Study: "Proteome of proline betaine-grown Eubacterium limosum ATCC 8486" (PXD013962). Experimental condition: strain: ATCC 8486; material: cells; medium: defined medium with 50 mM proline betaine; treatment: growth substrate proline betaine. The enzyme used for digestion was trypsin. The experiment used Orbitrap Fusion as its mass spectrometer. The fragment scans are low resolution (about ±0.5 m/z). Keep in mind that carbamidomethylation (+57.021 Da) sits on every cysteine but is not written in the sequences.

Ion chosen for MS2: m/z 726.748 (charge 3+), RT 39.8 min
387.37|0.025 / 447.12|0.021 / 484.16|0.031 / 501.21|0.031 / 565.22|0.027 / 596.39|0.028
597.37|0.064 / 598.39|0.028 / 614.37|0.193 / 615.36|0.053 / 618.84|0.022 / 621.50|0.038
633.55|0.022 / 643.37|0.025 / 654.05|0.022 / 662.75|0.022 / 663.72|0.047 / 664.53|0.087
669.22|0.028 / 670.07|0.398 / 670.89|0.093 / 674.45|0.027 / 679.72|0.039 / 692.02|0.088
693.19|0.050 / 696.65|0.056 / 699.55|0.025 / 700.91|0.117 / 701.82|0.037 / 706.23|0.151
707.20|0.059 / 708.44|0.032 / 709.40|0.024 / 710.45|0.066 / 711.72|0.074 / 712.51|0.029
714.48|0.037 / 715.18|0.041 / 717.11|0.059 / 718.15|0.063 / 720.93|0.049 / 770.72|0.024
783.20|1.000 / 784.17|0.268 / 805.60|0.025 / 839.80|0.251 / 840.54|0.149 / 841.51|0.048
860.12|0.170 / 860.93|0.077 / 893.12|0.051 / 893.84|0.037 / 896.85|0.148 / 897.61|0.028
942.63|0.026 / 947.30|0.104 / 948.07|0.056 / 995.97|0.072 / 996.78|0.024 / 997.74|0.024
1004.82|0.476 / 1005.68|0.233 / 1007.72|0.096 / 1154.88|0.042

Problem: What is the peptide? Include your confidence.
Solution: AVDTNILLPLADHIAFSIVR (0.99)

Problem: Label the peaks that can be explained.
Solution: y7 (805.60) | y8 (942.63) | y12^2 (670.07) | y14^2 (783.20) | y15^2 (839.80) | y17^2 (947.30) | y18^2 (1004.82) | b5 (501.21) | b6 (614.37) | b8 (840.54) | y6-H2O (674.45) | b6-H2O (596.39) | b6-NH3 (597.37) | b7-NH3 (710.45) | y16^2 or b17^2 (896.85) | b6-NH3 isotope (598.39) | b6 isotope (615.36) | b8 isotope (841.51)

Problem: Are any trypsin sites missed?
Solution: The peptide contains none.